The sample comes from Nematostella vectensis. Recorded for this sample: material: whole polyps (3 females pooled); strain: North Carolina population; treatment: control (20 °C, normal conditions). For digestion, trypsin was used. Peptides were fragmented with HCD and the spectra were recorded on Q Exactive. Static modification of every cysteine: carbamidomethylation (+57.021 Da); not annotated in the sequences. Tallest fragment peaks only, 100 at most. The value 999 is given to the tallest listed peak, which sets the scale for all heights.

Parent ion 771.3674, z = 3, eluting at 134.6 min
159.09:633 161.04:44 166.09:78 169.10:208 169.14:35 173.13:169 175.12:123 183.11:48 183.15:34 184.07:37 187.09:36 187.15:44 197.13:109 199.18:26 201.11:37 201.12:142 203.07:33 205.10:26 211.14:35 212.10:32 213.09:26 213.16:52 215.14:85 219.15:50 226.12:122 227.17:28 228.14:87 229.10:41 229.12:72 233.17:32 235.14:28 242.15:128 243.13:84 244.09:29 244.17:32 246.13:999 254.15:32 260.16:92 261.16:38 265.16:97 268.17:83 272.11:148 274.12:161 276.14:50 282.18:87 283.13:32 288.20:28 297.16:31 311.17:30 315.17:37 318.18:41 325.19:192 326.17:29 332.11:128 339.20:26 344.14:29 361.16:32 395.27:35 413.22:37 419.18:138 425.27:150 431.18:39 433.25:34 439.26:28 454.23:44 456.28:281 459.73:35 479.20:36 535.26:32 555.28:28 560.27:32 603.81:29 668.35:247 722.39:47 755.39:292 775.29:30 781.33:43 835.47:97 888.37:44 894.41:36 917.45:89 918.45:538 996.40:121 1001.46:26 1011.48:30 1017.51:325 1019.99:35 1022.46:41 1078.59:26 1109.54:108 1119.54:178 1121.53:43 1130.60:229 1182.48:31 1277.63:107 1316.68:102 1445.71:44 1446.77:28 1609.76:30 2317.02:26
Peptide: CISDEVYEWLVYSGADHIR, probability 99%
Modifications: only the fixed ones; Chemical formula: C103H150N26O33S; Precursor error: +9.7 ppm; Matched intensity: 53%; Bonds covered: 12 of 18; Protein: Aminotransferase class I/classII large domain-containing protein (NEMVEDRAFT_v1g173158, A7SQB8); Location: 216-234; Protein's organism: Nematostella vectensis; Measured neutral mass: 2311.080 Da; Termini: one end was not made by the enzyme
Annotated peaks: imm W (159.09), int IS-CO (173.13), y1 (175.12), int IS-H2O (183.11), int IS (201.12), int SD (203.07), int LV (213.16), int EV (229.12), int GAD (244.09), a2 (246.13), b2 (274.12), y2 (288.20), int SDE (332.11), int DEV (344.14), b3 (361.16), y3 (425.27), int SDEV (431.18), y8^2 (459.73), int YEW (479.20), y6 (668.35), y7 (755.39), y8 (918.45), b8 (996.40), y17-NH3^2 (1011.48), y9 (1017.51), y17^2 (1019.99), y10 (1130.60), b9 (1182.48), y11 (1316.68), y12 (1445.71)